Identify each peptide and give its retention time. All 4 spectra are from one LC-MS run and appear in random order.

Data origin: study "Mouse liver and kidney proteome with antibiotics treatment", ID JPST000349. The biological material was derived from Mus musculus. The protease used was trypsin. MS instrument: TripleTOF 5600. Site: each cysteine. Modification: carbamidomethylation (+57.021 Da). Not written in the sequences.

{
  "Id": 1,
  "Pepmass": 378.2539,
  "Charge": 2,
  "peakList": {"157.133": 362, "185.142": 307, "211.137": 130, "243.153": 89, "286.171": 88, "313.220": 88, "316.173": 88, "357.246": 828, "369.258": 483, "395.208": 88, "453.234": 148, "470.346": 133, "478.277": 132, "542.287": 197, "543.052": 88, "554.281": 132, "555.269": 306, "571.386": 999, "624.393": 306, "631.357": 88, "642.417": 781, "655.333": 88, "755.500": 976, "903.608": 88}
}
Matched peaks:
157.133 a2
286.171 b3
357.246 y3
571.386 y5
642.417 y6
755.500 prec
First choice: LATLPLK
How sure: 90%
Retention time: 32.5 min

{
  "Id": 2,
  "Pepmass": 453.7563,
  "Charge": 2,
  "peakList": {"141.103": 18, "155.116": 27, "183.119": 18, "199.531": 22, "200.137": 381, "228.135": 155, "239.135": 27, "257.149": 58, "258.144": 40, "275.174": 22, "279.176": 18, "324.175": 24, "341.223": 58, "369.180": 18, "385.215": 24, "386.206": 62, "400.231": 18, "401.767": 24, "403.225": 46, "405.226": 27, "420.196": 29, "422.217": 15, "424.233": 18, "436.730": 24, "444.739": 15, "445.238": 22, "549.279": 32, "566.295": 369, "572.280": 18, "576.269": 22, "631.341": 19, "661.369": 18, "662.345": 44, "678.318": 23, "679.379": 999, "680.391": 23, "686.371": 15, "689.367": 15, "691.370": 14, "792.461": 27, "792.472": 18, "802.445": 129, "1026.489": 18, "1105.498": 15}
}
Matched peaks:
200.137 a2
228.135 b2
258.144 y2-NH3
275.174 y2
341.223 b3
386.206 y3-NH3
403.225 y3
445.238 prec-NH3 2+
566.295 y4
662.345 y5-NH3
679.379 y5
792.461 y6
First choice: NIIYQQK
How sure: 99%
Retention time: 20.1 min

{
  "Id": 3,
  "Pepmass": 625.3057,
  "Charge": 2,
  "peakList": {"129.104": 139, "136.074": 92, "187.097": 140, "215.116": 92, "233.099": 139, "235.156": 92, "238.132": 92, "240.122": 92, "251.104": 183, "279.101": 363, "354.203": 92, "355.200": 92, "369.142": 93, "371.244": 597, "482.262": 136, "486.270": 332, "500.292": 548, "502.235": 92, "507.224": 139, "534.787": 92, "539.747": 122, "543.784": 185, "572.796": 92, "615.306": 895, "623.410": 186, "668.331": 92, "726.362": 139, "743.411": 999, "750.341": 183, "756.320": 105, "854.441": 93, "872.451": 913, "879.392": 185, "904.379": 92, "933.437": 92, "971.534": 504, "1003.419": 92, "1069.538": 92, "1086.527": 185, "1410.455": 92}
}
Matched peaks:
136.074 immonium Y
251.104 a2
279.101 b2
371.244 y3
486.270 y8 2+
500.292 y4
507.224 b4
534.787 y9-H2O 2+
543.784 y9 2+
615.306 y5
743.411 y6
750.341 b6
854.441 y7-H2O
872.451 y7
879.392 b7
971.534 y8
1069.538 y9-NH3
1086.527 y9
First choice: YDVEKDEPVR
How sure: 99%
Retention time: 21.8 min

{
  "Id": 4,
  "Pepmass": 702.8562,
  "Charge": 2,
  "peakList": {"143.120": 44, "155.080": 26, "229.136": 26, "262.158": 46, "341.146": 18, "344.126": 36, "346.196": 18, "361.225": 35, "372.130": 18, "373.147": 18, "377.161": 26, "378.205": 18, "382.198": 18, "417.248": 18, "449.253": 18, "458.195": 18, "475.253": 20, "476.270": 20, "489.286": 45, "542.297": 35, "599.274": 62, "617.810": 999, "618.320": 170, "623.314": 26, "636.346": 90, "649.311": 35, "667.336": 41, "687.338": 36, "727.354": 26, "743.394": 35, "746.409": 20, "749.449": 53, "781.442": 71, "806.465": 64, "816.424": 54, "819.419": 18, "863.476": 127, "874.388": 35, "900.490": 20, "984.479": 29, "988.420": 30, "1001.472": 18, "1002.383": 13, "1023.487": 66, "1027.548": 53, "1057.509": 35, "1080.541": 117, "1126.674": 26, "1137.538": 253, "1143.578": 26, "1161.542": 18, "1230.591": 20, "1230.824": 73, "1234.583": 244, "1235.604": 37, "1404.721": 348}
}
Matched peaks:
143.120 a2
361.225 y3
489.286 y4
617.810 y12 2+
636.346 y5
667.336 y13 2+
806.465 y7
863.476 y8
1023.487 y9
1080.541 y10
1137.538 y11
1143.578 b12
1230.591 b13
1234.583 y12
First choice: AVPGGCGGIFQVSR
How sure: 99%
Retention time: 40.9 min